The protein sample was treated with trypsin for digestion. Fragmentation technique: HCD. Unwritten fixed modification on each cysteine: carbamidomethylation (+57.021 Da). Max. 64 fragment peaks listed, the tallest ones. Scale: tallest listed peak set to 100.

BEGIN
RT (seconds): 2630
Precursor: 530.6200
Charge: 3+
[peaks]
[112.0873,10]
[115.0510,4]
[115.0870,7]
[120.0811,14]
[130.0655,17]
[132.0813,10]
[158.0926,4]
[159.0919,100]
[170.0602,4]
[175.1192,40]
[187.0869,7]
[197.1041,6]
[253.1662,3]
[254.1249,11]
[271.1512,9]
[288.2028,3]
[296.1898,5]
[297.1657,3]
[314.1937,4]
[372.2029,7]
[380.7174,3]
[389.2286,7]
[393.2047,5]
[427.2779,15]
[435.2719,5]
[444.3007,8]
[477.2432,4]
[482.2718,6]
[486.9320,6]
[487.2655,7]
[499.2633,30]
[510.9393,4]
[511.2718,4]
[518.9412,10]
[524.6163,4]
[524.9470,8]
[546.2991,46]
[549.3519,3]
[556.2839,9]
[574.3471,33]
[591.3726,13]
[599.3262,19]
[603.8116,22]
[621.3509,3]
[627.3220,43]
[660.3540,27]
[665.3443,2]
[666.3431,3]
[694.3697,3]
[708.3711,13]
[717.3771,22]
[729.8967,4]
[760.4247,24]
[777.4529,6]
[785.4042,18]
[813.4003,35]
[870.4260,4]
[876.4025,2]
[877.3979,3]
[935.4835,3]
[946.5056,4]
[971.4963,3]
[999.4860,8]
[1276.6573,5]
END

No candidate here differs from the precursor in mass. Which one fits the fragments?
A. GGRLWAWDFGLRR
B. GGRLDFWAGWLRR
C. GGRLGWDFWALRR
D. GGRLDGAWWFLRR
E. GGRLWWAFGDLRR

Best fit: D
Totals of matched b and y ions: 7 for A, 9 for B, 7 for C, 18 for D and 7 for E.

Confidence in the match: 99%
Assigned peaks: 175.1192: y1 +R, 444.3007: y3 +LR, 591.3726: y4 +F, 296.1898: y4(2+), 777.4529: y5 +W, 389.2286: y5(2+), 482.2718: y6(2+) +W, 546.2991: y8(2+) +GA, 603.8116: y9(2+) +D, 660.3540: y10(2+) +L, 115.0510: b2 +GG, 271.1512: b3 +R, 499.2633: b5 +LD, 556.2839: b6 +G, 627.3220: b7 +A, 813.4003: b8 +W, 999.4860: b9 +W, 708.3711: b12(2+) +FLR, 158.0926: y1-17, 314.1937: y2-17, 427.2779: y3-17, 574.3471: y4-17, 760.4247: y5-17, 380.7174: y5-17(2+), 946.5056: y6-17, 729.8967: y11-17(2+), 254.1249: b3-17, 599.3262: a7, 785.4042: a8, 524.6163: precursor-18(3+), 524.9470: precursor-17(3+), 112.0873: Imm-R-17, 120.0811: Imm-F, 159.0919: Imm-W